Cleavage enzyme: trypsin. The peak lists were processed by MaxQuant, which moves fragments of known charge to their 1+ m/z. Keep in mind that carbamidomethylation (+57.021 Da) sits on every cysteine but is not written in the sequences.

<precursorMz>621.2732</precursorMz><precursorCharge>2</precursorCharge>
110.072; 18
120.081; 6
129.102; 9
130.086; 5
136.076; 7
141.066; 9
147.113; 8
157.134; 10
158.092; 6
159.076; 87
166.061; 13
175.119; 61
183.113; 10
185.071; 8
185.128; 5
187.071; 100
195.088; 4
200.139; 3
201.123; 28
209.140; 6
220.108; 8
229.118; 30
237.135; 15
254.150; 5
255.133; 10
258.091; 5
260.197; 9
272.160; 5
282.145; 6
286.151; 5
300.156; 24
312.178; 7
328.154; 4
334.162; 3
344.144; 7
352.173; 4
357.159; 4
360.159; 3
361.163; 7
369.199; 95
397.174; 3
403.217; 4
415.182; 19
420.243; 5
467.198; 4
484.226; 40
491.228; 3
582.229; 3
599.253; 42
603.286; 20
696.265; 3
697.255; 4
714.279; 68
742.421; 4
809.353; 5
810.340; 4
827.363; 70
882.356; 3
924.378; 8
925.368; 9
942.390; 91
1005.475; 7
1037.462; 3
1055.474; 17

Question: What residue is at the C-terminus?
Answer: Arginine (R)

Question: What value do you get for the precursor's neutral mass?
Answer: Subtract 1.00728 from the m/z and multiply the result by 2: 1240.532 Da.

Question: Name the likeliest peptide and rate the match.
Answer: DALDLDDDGHR
Confidence: 0.99
Also possible: none

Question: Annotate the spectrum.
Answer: b2 at 187.071 | y3 at 369.199 | y8 at 942.390 | a2 at 159.076 | y7 at 827.363 | y6 at 714.279 | y1 at 175.119 | y5 at 599.253 | y4 at 484.226 | int LD at 229.118 | int LD-CO at 201.123 | b3 at 300.156 | b4 at 415.182 | immonium H at 110.072 | y9 at 1055.474 | int AL-CO at 157.134 | y8-NH3 at 925.368 | y8-H2O at 924.378 | int DLD at 344.144 | y2 at 312.178 | b3-H2O at 282.145 | y1-NH3 at 158.092 | a3 at 272.160 | y7-H2O at 809.353 | int AL at 185.128 | y6-NH3 at 697.255 | int GH at 195.088 | y3-NH3 at 352.173 | y7-NH3 at 810.340 | y4-NH3 at 467.198 | y5-NH3 at 582.229 | y9-H2O at 1037.462 | y6-H2O at 696.265 | b4-H2O at 397.174

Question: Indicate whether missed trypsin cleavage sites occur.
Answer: No missed cleavages.

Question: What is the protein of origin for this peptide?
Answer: SFRICE_011764 (SFRICE_011764, A0A2H1VI69, Spodoptera frugiperda), residues 626 to 636; the same sequence is also encoded elsewhere (other genes: 1).

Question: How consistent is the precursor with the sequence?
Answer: With a calculated m/z of 621.2733, the error comes to -0.1 ppm.

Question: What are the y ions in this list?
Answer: y1, y2, y3, y4, y5, y6, y7, y8 and y9.